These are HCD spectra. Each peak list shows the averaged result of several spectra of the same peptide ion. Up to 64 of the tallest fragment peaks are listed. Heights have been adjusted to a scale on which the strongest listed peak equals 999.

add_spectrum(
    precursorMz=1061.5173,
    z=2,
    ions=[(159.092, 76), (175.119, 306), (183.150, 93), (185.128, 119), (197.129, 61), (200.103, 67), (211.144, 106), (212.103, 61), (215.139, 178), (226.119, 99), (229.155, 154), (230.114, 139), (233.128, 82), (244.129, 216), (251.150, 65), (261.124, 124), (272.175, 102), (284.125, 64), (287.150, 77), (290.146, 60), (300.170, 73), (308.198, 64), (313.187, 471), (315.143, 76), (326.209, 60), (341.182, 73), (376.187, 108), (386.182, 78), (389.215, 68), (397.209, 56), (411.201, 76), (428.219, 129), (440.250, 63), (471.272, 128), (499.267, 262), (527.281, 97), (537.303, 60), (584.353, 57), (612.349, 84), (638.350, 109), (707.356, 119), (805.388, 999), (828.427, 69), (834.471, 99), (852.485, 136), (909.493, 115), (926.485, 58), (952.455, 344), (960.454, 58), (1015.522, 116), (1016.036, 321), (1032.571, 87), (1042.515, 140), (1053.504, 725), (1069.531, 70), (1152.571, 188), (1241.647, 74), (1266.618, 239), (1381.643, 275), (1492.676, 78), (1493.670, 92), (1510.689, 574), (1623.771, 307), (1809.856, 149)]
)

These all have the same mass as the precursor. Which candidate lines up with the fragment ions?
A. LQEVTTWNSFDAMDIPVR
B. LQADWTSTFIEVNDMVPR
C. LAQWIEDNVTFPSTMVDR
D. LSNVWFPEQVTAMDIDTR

C, peptide LAQWIEDNVTFPSTMVDR. The number of matched b and y ions is 1 for A, 5 for B, 17 for C and 1 for D.

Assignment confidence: secure, 99%
What each peak is: 159.092 -> imm(W) | 175.119 -> y1 | 185.128 -> b2 | 200.103 -> internal-AQ | 272.175 -> internal-WI-CO | 287.150 -> internal-QW-CO | 290.146 -> y2 | 300.170 -> internal-WI | 313.187 -> b3 | 315.143 -> internal-QW | 386.182 -> internal-AQW | 389.215 -> y3 | 471.272 -> a4 | 499.267 -> b4 | 584.353 -> a5 | 612.349 -> b5 | 805.388 -> y7 | 952.455 -> y8 | 960.454 -> y16-H2O++ | 1053.504 -> y9 | 1069.531 -> b9 | 1152.571 -> y10 | 1266.618 -> y11 | 1381.643 -> y12 | 1492.676 -> y13-H2O | 1493.670 -> y13-NH3 | 1510.689 -> y13 | 1623.771 -> y14 | 1809.856 -> y15